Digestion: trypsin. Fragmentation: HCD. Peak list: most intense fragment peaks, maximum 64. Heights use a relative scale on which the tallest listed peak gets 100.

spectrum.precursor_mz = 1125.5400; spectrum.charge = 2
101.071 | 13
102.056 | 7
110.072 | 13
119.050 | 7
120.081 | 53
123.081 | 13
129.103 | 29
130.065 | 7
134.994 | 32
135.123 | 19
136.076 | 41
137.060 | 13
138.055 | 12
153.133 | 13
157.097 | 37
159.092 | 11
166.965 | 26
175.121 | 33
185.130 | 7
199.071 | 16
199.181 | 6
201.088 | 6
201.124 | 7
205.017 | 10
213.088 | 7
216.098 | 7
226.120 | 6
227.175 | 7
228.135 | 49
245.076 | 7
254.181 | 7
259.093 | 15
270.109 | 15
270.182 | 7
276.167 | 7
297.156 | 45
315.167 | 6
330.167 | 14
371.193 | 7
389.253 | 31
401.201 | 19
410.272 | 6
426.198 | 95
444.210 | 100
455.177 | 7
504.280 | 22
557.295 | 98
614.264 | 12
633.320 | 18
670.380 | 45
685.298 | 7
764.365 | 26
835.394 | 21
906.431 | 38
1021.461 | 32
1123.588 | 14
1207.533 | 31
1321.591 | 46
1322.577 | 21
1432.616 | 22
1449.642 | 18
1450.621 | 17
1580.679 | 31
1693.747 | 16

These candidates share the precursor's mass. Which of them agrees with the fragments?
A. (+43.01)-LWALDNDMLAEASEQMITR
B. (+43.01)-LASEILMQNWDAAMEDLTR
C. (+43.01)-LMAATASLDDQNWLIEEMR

Answer: B ((+43.01)-LASEILMQNWDAAMEDLTR). b and y ions with a match: 4 for A, 20 for B and 2 for C.

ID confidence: very likely, 90%
Peak labels:
m/z 175.121: y1
m/z 276.167: y2
m/z 389.253: y3
m/z 504.280: y4
m/z 633.320: y5
m/z 764.365: y6
m/z 835.394: y7
m/z 906.431: y8
m/z 1021.461: y9
m/z 1207.533: y10
m/z 1321.591: y11
m/z 1449.642: y12
m/z 1580.679: y13
m/z 1693.747: y14
m/z 157.097: b1
m/z 228.135: b2
m/z 315.167: b3
m/z 444.210: b4
m/z 557.295: b5
m/z 670.380: b6
m/z 1432.616: y12-17
m/z 297.156: b3-18
m/z 426.198: b4-18
m/z 129.103: a1
m/z 199.181: int. IL-28
m/z 227.175: int. IL
m/z 245.076: int. ED
m/z 330.167: int. SEI
m/z 401.201: int. ASEI
m/z 101.071: Q immonium
m/z 102.056: E immonium
m/z 159.092: W immonium